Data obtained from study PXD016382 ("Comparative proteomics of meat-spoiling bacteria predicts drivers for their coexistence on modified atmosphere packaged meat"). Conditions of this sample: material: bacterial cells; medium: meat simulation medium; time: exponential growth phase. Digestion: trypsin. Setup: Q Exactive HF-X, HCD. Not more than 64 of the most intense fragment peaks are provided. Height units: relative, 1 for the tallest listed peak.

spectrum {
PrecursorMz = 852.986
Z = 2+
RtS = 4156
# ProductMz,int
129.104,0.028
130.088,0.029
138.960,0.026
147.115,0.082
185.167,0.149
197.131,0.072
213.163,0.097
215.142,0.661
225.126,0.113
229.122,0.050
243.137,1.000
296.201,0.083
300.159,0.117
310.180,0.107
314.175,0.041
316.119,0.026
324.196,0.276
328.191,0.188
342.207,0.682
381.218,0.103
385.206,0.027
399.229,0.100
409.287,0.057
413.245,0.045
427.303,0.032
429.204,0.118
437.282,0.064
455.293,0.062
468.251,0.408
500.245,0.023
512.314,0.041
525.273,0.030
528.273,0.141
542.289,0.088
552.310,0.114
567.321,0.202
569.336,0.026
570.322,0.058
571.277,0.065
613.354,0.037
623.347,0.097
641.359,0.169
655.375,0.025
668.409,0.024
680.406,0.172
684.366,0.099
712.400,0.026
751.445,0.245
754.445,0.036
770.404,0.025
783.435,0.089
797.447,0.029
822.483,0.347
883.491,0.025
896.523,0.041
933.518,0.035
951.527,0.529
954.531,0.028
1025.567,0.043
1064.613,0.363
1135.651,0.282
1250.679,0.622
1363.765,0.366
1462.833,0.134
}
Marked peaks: 147.115 -> y1 +K | 310.180 -> y2 +Y | 381.218 -> y3 +A | 468.251 -> y4 +S | 567.321 -> y5 +V | 680.406 -> y6 +L | 751.445 -> y7 +A | 822.483 -> y8 +A | 951.527 -> y9 +E | 1064.613 -> y10 +L | 1135.651 -> y11 +A | 1250.679 -> y12 +D | 1363.765 -> y13 +I | 1462.833 -> y14 +V | 243.137 -> b2 +EI | 342.207 -> b3 +V | 455.293 -> b4 +I | 570.322 -> b5 +D | 641.359 -> b6 +A | 754.445 -> b7 +L | 883.491 -> b8 +E | 954.531 -> b9 +A | 1025.567 -> b10 +A | 129.104 -> y1-H2O | 130.088 -> y1-NH3 | 933.518 -> y9-H2O | 225.126 -> b2-H2O | 324.196 -> b3-H2O | 437.282 -> b4-H2O | 552.310 -> b5-H2O | 623.347 -> b6-H2O | 215.142 -> a2 | 185.167 -> internal-IV-CO | 213.163 -> internal-IV | 229.122 -> internal-ID | 300.159 -> internal-IDA | 314.175 -> internal-ALE | 328.191 -> internal-VID | 399.229 -> internal-VIDA | 413.245 -> internal-IDAL | 429.204 -> internal-DALE
Leading candidate: EIVIDALEAALVSAYK
Reliability: very strong, 99%
Close rivals: none
Chemical formula: C78H129N17O25
Calculated monoisotopic mass: 1703.9346 Da
Species: Carnobacterium divergens
Precursor neutral mass: 1703.957 Da
Residues whose order the peaks leave open: E1-I2